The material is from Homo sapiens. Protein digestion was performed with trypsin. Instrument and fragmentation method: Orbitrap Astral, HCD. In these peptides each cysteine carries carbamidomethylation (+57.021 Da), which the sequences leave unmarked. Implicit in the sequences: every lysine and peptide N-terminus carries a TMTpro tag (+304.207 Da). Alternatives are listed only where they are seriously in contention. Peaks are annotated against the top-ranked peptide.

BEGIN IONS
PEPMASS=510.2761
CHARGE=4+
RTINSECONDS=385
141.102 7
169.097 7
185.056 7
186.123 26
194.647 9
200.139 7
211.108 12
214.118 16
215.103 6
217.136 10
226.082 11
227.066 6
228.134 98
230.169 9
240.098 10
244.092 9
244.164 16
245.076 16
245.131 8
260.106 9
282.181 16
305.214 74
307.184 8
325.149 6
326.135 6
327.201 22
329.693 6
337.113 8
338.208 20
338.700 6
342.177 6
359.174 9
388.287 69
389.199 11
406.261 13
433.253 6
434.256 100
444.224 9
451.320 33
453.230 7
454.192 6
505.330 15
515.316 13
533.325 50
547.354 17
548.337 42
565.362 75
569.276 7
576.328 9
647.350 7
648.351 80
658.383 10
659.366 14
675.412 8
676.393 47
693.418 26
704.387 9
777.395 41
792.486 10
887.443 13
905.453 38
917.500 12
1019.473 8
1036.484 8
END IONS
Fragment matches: nothing assigned
Best hit: unassigned